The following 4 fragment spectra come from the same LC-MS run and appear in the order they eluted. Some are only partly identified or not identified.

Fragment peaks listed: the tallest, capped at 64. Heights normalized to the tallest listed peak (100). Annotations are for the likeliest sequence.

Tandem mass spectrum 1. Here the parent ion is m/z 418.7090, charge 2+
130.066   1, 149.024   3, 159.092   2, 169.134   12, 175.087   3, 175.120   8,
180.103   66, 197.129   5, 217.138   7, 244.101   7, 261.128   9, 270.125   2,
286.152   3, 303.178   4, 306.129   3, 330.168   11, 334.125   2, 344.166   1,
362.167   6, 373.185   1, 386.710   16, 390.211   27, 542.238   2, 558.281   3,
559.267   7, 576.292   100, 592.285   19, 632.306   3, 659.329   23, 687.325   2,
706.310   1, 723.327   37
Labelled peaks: {"175.120": "y1+", "303.178": "y2+", "390.211": "y3+", "576.292": "y4+", "723.327": "y5+", "362.167": "y5++", "261.128": "b2+", "286.152": "y2-NH3+", "373.185": "y3-NH3+", "558.281": "y4-H2O+", "559.267": "y4-NH3+", "659.329": "y5-CH4SO+", "330.168": "y5-CH4SO++", "197.129": "b2-CH4SO+", "386.710": "precursor-CH4SO++", "306.129": "internal M[Oxidation]W-CO", "334.125": "internal M[Oxidation]W", "159.092": "immonium W"}
Candidate peptides:
  IM[Oxidation]WSQR (prob. 50%)
  LM[Oxidation]WSQR (prob. 50%)

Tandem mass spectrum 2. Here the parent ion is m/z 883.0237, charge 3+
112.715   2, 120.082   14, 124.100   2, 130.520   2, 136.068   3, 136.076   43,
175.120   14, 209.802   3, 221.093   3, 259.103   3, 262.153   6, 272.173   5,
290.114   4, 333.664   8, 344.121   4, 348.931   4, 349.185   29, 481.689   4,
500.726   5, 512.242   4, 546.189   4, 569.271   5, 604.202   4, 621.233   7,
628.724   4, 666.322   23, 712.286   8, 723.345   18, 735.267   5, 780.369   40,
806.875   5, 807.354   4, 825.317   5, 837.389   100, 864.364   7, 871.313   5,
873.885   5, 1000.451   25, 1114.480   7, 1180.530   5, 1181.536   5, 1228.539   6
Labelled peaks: {"175.120": "y1+", "262.153": "y2+", "349.185": "y3+", "512.242": "y4+", "569.271": "y5+", "666.322": "y6+", "333.664": "y6++", "723.345": "y7+", "780.369": "y8+", "837.389": "y9+", "1000.451": "y10+", "500.726": "y10++", "1114.480": "y11+", "1228.539": "y13+", "871.313": "b10+", "290.114": "b3-H2O+", "221.093": "internal YG", "344.121": "internal DGGN", "120.082": "immonium F", "136.076": "immonium Y"}
Candidate peptides:
  GSYGGGDGGYNGFGGDGGNYGGGPGYSSR picked at isotope +1 (prob. 75%)
  GSYGGGDGGYN[Deamidated]GFGGDGGNYGGGPGYSSR (prob. 10%)

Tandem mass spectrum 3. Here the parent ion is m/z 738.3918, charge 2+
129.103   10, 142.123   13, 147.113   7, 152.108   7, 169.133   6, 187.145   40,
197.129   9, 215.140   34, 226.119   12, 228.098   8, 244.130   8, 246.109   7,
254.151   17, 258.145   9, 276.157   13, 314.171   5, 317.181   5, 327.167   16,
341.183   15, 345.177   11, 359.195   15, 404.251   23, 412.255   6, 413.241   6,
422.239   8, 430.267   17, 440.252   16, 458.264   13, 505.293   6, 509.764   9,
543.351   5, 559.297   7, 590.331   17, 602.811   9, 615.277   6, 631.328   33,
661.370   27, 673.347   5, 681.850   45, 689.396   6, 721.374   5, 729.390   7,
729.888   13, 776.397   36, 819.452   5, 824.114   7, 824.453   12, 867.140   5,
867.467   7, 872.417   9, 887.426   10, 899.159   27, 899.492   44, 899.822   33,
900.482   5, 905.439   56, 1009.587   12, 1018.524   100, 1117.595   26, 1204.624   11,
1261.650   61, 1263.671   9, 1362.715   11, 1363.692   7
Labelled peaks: {"147.113": "y1+", "276.157": "y2+", "404.251": "y3+", "590.331": "y4+", "661.370": "y5+", "776.397": "y6+", "905.439": "y7+", "1018.524": "y8+", "509.764": "y8++", "1117.595": "y9+", "559.297": "y9++", "1204.624": "y10+", "602.811": "y10++", "1261.650": "y11+", "631.328": "y11++", "681.850": "y12++", "215.140": "b2+", "359.195": "b4+", "458.264": "b5+", "129.103": "y1-H2O+", "258.145": "y2-H2O+", "887.426": "y7-H2O+", "197.129": "b2-H2O+", "254.151": "b3-H2O+", "341.183": "b4-H2O+", "440.252": "b5-H2O+", "187.145": "a2+", "430.267": "a5+", "729.390": "precursor-H2O++", "729.888": "precursor-NH3++", "226.119": "internal GSV-H2O", "228.098": "internal TGS-H2O", "244.130": "internal GSV", "246.109": "internal TGS", "345.177": "internal TGSV"}
Candidate peptides:
  LTGSVLEDAWKEK (prob. 99%)
Chemical formula: C66H106N16O22 | Theoretical neutral mass: 1474.7668 Da | Matched intensity: 72% | Residues whose order the peaks leave open: none

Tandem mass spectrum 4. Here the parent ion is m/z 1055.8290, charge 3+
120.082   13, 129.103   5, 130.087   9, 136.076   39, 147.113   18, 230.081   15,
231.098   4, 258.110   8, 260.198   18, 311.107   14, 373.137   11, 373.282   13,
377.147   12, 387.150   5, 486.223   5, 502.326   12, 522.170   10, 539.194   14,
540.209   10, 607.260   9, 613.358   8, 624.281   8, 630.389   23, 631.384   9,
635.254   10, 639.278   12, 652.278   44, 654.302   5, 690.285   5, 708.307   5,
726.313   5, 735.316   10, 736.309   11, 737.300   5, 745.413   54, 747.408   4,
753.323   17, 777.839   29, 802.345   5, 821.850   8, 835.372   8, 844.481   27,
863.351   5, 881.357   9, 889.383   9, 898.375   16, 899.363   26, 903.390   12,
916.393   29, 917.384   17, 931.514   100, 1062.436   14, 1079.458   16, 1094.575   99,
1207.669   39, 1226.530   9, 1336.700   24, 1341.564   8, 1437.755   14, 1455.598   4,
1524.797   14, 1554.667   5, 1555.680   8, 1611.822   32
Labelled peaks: {"147.113": "y1+", "260.198": "y2+", "373.282": "y3+", "502.326": "y4+", "630.389": "y5+", "745.413": "y6+", "844.481": "y7+", "931.514": "y8+", "1094.575": "y9+", "1207.669": "y10+", "1336.700": "y11+", "1437.755": "y12+", "1524.797": "y13+", "1611.822": "y14+", "311.107": "b2+", "539.194": "b4+", "652.278": "b5+", "753.323": "b6+", "916.393": "b7+", "1079.458": "b8+", "1226.530": "b9+", "1341.564": "b10+", "1455.598": "b11+", "1554.667": "b12+", "129.103": "y1-H2O+", "130.087": "y1-NH3+", "613.358": "y5-NH3+", "522.170": "b4-NH3+", "635.254": "b5-NH3+", "735.316": "b6-H2O+", "736.309": "b6-NH3+", "898.375": "b7-H2O+", "899.363": "b7-NH3+", "1062.436": "b8-NH3+", "624.281": "a5+", "231.098": "internal TE", "258.110": "internal QE", "373.137": "internal DQE", "377.147": "internal FDN", "486.223": "internal DQEL", "540.209": "internal YFDN", "120.082": "immonium F", "136.076": "immonium Y", "1555.680": "b12+ iso1"}
Candidate peptides:
  YM[Oxidation]NNITYYFDNVSSTELYSVDQELLK (prob. 99%)
Chemical formula: C142H209N31O49S | Theoretical neutral mass: 3164.4536 Da | Matched intensity: 83% | Residues whose order the peaks leave open: Y1-M2

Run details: The sample comes from Homo sapiens. The protease used was trypsin. Note that fragmentation was by HCD.